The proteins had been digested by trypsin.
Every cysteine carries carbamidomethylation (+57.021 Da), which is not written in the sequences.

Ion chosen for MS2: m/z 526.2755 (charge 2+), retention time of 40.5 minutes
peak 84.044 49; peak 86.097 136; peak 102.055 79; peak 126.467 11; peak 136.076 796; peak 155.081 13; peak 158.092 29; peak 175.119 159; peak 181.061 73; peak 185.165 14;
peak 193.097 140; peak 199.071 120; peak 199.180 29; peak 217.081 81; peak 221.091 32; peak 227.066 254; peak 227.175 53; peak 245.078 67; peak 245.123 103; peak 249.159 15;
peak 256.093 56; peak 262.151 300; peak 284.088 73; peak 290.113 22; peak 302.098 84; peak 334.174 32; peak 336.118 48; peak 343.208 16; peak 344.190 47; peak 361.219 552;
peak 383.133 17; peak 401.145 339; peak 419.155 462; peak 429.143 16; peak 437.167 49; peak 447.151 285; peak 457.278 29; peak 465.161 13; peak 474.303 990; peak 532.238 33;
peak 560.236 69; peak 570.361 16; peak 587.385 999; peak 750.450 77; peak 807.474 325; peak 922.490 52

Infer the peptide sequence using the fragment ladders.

The neutral mass of the precursor (m/z 526.2755, 2+) is 1050.536 Da.

From a start of water plus a proton (19.018), the y ions read from the C-terminal end:
y1 175.119: +156.101 = R
y2 262.151: +87.032 = S
y3 361.219: +99.068 = V
y4 474.303: +113.084 = L/I
y5 587.385: +113.082 = L/I
y6 750.450: +163.065 = Y
y7 807.474: +57.024 = G
y8 922.490: +115.016 = D
Taking the last y ion from MH+ leaves 129.05 = E

Reading the b ions from the N-terminus, with a proton (1.007) as the start:
b2 245.078: +244.071 = possibly D + E, or M(+15.99) + P (order not shown)
b3 302.098: +57.020 = G
b4 465.161: +163.063 = Y

So the match is EDGYLLVSR, and its mass works out to 1050.535 Da. The steps do not tell L from I, so the letters chosen there are not shown by the ladders.

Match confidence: 99%
Fragment ions: 587.385 y5, 474.303 y4, 136.076 imm Y, 361.219 y3, 807.474 y7, 262.151 y2, 447.151 b4-H2O, 227.066 b2-H2O, 175.119 y1, 193.097 internal GY-CO, 86.097 imm L/I, 245.123 y2-NH3, 302.098 b3, 217.081 a2, 102.055 a1, 750.450 y6, 284.088 b3-H2O, 560.236 b5-H2O, 245.078 b2, 227.175 internal LL, 922.490 y8, 437.167 a4, 84.044 imm E-H2O, 336.118 internal DGY, 344.190 y3-NH3, 221.091 internal GY, 334.174 internal GYL, 158.092 y1-NH3, 199.180 internal LL-CO, 457.278 y4-NH3, 570.361 y5-NH3, 343.208 y3-H2O, 465.161 b4